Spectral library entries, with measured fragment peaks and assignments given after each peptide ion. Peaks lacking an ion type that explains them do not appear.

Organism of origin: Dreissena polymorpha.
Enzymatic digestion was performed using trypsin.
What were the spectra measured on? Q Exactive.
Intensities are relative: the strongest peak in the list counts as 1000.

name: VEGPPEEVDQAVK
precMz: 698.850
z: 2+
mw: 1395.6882
data:
  101.071: 307  # Imm-Q
  102.055: 173  # Imm-E
  129.102: 1000  # y1-H2O
  130.087: 290  # y1-NH3
  147.113: 442  # y1
  201.124: 402  # a2
  229.118: 149  # b2
  246.180: 194  # y2
  343.163: 107  # int VDQ
  445.275: 108  # y4
  507.760: 131  # y9²⁺
  556.285: 378  # y10²⁺
  788.412: 133  # y7
  917.461: 124  # y8
  1014.510: 688  # y9
  1168.571: 156  # y11
Posterior probability: 99%

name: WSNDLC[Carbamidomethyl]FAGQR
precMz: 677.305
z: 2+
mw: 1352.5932
data:
  101.071: 21  # Imm-Q
  112.088: 17  # Imm-R-NH3
  120.081: 60  # Imm-F
  133.043: 40  # Imm-C(cam)
  158.092: 18  # y1-NH3
  159.092: 1000  # Imm-W
  175.119: 191  # y1
  184.073: 40  # int SN-H2O
  202.082: 34  # int SN
  230.077: 65  # int ND
  246.124: 86  # a2
  256.109: 21  # b2-H2O
  274.120: 100  # b2
  286.149: 20  # y2-NH3
  317.109: 103  # int SND
  360.200: 176  # y3
  371.134: 94  # b3-NH3
  379.143: 36  # int C[Carbamidomethyl]FA
  414.208: 40  # y4-NH3
  431.237: 221  # y4
  486.162: 167  # b4-NH3
  503.187: 47  # b4
  578.304: 332  # y5
  721.308: 53  # y6-NH3
  738.336: 666  # y6
  851.421: 361  # y7
  966.448: 214  # y8
  1063.468: 45  # y9-NH3
  1080.490: 323  # y9
  1150.491: 47  # y10-NH3
  1167.521: 388  # y10
Posterior probability: 99%

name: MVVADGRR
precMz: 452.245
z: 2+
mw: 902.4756
data:
  72.081: 222  # Imm-V
  104.053: 370  # Imm-M
  112.087: 111  # Imm-R-NH3
  175.119: 440  # y1
  203.121: 1000  # a2
  231.116: 445  # b2
  286.139: 20  # int VAD
  287.656: 57  # y5²⁺
  330.185: 33  # b3
  337.191: 229  # y6²⁺
  371.213: 83  # y3-NH3
  386.726: 134  # y7²⁺
  388.242: 126  # y3
  400.197: 35  # int ADGR
  443.244: 25  # prec-H2O²⁺
  485.257: 23  # y4-H2O
  486.244: 28  # y4-NH3
  503.268: 27  # y4
  556.296: 108  # y5-H2O
  557.279: 158  # y5-NH3
  574.308: 32  # y5
  655.363: 178  # y6-H2O
  656.350: 181  # y6-NH3
  673.378: 26  # y6
  755.422: 26  # y7-NH3
Posterior probability: 99%

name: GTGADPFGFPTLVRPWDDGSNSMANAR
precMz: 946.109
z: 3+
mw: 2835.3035
data:
  198.087: 157  # b3-H2O
  216.098: 48  # b3
  217.134: 251  # int PF-CO
  244.093: 104  # int GAD
  245.129: 169  # int PF
  259.139: 64  # a4
  287.135: 72  # b4
  302.150: 167  # int PFG
  384.151: 144  # b5-H2O
  402.161: 86  # b5
  417.177: 59  # y8-NH3²⁺
  449.218: 59  # int PFGF
  646.283: 56  # b7
  788.848: 55  # y14²⁺
  789.349: 66  # y14²⁺ 13C
  832.357: 48  # b9-H2O
  838.386: 52  # y15²⁺
  850.381: 58  # b9
  907.405: 397  # y9
  940.441: 51  # prec-NH3³⁺
  984.969: 55  # b19-H2O²⁺
  985.474: 109  # b19-H2O²⁺ 13C
  993.979: 1000  # b19²⁺
  1022.429: 269  # y10
  1067.507: 137  # y19²⁺
  1096.025: 422  # y20²⁺
  1169.571: 204  # y21²⁺
  1209.071: 58  # y22-H2O²⁺
  1218.090: 734  # y22²⁺
  1275.593: 88  # y23²⁺
  1420.573: 138  # y13
Posterior probability: 99%

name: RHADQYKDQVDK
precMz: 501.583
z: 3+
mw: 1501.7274
data:
  129.102: 1000  # y1-H2O
  130.086: 435  # y1-NH3
  136.076: 459  # Imm-Y
  147.113: 344  # y1
  240.619: 219  # b4²⁺
  244.093: 197  # int DQ
  262.140: 315  # y2
  294.169: 122  # b2
  304.649: 179  # b5²⁺
  365.204: 54  # b3
  372.186: 44  # int KDQ
  471.254: 61  # y4-H2O
  472.239: 73  # y4-NH3
  480.232: 775  # b4
  498.733: 75  # b8-H2O²⁺
  507.740: 136  # b8²⁺
  571.776: 56  # b9²⁺
  586.285: 42  # y5-H2O
  604.289: 245  # y5
  608.291: 343  # b5
  612.301: 44  # b10-H2O²⁺
  732.387: 172  # y6
  743.362: 270  # a6
  771.356: 290  # b6
  895.451: 48  # y7
  899.440: 71  # b7
Posterior probability: 99%